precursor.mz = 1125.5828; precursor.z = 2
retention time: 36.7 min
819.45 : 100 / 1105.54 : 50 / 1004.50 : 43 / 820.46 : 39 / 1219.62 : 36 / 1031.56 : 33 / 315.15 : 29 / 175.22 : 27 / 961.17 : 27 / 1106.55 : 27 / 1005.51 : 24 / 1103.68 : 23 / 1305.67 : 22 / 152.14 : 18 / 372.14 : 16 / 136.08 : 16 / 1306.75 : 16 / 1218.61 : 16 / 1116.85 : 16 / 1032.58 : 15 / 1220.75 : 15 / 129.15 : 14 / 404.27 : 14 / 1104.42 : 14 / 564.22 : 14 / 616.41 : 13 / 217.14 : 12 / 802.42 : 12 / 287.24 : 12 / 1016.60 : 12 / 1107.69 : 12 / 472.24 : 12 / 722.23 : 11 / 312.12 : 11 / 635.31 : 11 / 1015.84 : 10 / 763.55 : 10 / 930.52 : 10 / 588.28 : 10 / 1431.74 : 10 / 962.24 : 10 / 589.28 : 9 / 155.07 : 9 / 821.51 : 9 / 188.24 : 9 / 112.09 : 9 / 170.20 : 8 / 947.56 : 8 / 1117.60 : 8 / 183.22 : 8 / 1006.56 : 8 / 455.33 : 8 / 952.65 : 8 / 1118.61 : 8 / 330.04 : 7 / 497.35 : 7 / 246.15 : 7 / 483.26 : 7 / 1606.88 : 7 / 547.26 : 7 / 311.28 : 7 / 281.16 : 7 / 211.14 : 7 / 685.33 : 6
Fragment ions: 175.22 = y1 +R, 472.24 = y4 +PTV, 763.55 = y6 +YK, 1219.62 = y10, 1431.74 = y12 +PD, 819.45 = b7, 1031.56 = b9 +PD, 455.33 = y4-NH3, 1004.50 = y8-NH3, 802.42 = b7-NH3, 635.31 = a6, 1116.85 = parent-H2O 2+, 136.08 = imm Y, 820.46 = b7 isotope, 1005.51 = y8-NH3 isotope, 1032.58 = b9 isotope, 1220.75 = y10 isotope
Proposed sequence: GFTPLFRPDTPEEYKPTVR
Estimated probability: 90%
Intensity explained: 42%
Backbone bonds with an ion: 5 of 18
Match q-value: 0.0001
From protein: Glutathione S-transferase GstA (gstA, P0A9D3)
Position in protein: 108-126
Species: Escherichia coli
Residues the ladder does not order: G1-R7, P8-D9, T10-E13, Y14-K15, P16-V18

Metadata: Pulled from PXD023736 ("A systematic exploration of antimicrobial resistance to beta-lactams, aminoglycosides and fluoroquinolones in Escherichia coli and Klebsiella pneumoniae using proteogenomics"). The specimen is from Escherichia coli. Sample conditions: material: cell pellet; medium: Mueller-Hinton II broth; time: overnight culture. Enzymatic digestion was performed using trypsin. Instrument: Orbitrap Fusion Lumos; fragmentation: HCD. Fragment masses are of low resolution, good to about 0.5 m/z.